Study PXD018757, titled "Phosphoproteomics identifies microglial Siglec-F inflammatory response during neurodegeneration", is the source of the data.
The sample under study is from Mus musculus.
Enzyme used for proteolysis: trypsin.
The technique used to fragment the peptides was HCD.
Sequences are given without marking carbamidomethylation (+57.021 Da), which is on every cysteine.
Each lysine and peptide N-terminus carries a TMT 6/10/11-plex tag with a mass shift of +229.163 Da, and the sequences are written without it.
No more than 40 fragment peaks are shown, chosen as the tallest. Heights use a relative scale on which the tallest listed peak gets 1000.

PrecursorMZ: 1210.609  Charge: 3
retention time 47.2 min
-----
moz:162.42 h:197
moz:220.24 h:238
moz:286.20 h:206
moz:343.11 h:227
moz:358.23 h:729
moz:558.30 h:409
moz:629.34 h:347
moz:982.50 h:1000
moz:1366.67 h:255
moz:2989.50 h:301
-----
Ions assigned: no assignments
Peptide: unknown
Observed mass: 3628.805 Da